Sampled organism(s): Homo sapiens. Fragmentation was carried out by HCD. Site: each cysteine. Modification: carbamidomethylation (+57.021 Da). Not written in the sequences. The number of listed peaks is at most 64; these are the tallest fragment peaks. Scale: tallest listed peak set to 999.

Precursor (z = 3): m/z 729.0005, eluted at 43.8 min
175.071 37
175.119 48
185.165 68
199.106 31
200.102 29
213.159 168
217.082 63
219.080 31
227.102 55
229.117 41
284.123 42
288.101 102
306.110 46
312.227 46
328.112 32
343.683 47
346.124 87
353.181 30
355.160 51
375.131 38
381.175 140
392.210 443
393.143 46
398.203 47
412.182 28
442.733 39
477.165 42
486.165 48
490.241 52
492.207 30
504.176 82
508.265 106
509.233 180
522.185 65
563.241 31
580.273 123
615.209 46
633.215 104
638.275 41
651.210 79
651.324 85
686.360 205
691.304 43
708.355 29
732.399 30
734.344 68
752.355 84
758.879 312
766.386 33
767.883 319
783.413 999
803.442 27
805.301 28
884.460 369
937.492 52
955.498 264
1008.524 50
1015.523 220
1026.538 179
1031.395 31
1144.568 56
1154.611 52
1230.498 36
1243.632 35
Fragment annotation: 175.119 y1 +R, 490.241 y3 +WE, 686.360 y5 +PV, 343.683 y5(2+), 783.413 y6 +P, 392.210 y6(2+), 884.460 y7 +T, 442.733 y7(2+), 955.498 y8 +A, 1026.538 y9 +A, 767.883 y14(2+), 175.071 b2 +SS, 306.110 b3 +M, 393.143 b4 +S, 522.185 b5 +E, 805.301 b8 +EPG, 1031.395 b10 +PE, 1230.498 b12 +QA, 766.386 y6-17, 937.492 y8-18, 1008.524 y9-18, 758.879 y14-18(2+), 288.101 b3-18, 375.131 b4-18, 504.176 b5-18, 633.215 b6-18, 199.106 internal TP, 200.102 internal QA, 217.082 internal SE, 219.080 internal SM, 227.102 internal EP, 284.123 internal EPG, 328.112 internal SEE-18, 346.124 internal SEE, 355.160 internal PEQ, 381.175 internal EPGP, 412.182 internal GPEQ, 477.165 internal MSEE, 509.233 internal PGPEQ, 580.273 internal PGPEQA
Best match: SSMSEEPGPEQAATPPVWER
Conf.: 99%
Formula: C93H141N25O34S; Monoisotopic mass: 2183.9793 Da; Explained intensity: 77%; Cleavages seen: 14 of 19; Species: Homo sapiens; Observed mass: 2183.980 Da